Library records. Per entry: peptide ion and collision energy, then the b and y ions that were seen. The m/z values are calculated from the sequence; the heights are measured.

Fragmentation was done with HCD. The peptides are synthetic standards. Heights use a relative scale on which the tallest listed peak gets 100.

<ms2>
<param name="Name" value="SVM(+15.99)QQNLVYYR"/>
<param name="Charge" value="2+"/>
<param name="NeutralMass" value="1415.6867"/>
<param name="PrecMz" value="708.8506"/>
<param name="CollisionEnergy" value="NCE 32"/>
<masses>175.119 187.108 334.143 338.182 462.202 501.246 590.260 600.314 615.800 704.303 713.398 817.387 827.441 955.500 1083.558 1230.594</masses>
<heights>28 24 22 42 5 100 6 58 7 3 31 4 72 62 62 11</heights>
<assignment>"y1" "b2" "b3" "y2" "b4" "y3" "b5" "y4" "y9^2" "b6" "y5" "b7" "y6" "y7" "y8" "y9"</assignment>
</ms2>

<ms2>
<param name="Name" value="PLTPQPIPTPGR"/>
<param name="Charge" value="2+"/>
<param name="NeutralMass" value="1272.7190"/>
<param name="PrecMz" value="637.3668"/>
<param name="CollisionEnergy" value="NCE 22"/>
<masses>175.119 211.144 312.192 329.193 369.219 433.248 481.775 527.294 532.298 537.303 634.356 640.378 737.430 747.440 865.489 945.540 962.542 1063.589 1176.674</masses>
<heights>1 32 85 9 2 2 98 31 56 22 1 2 62 14 5 5 100 18 1</heights>
<assignment>"y1" "b2" "b3" "y3" "y7^2" "y8^2" "y9^2" "y5" "y10^2" "b5" "b6" "y6" "y7" "b7" "y8" "b9" "y9" "y10" "y11"</assignment>
</ms2>

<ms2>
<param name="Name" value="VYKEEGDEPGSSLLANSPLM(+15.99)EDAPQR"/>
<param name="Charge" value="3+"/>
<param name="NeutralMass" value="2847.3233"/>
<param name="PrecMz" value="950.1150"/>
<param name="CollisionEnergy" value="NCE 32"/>
<masses>175.119 263.139 303.178 358.172 391.234 400.230 431.690 471.267 488.232 520.277 536.758 552.746 580.274 586.294 596.262 637.296 639.778 649.319 672.814 696.320 706.341 715.337 729.356 752.862 788.380 821.368 862.372 888.918 949.967 950.410 975.456 1047.463 1072.509 1104.484 1159.541 1273.584 1278.548 1344.621 1391.633 1457.705 1504.717 1575.754 1689.797 1776.829</masses>
<heights>13 8 3 8 4 78 5 93 5 14 65 3 25 26 4 2 5 11 3 6 4 38 2 4 3 16 38 6 14 39 16 3 100 4 34 42 11 35 15 10 5 4 4 2</heights>
<assignment>"y1" "b2" "y2" "y6^2" "b3" "y3" "y7^2" "y4" "y8^2" "b4" "y9^2" "b10^2" "y10^2" "y5" "b11^2" "y11^2" "b12^2" "b5" "y12^2" "b13^2" "b6" "y6" "y13^2" "b14^2" "b15^2" "b7" "y7" "b17^2" "y18^2" "b8" "y8" "b9" "y9" "b10" "y10" "y11" "b12" "y12" "b13" "y13" "b14" "b15" "b16" "b17"</assignment>
</ms2>

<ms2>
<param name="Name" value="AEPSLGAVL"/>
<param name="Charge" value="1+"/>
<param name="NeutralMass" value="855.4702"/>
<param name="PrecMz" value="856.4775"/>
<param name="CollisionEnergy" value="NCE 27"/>
<masses>132.102 201.087 231.170 298.140 385.172 472.313 498.256 555.277 626.314 656.398 725.383</masses>
<heights>2 2 1 3 3 7 14 14 66 89 100</heights>
<assignment>"y1" "b2" "y2" "b3" "b4" "y5" "b5" "b6" "b7" "y7" "b8"</assignment>
</ms2>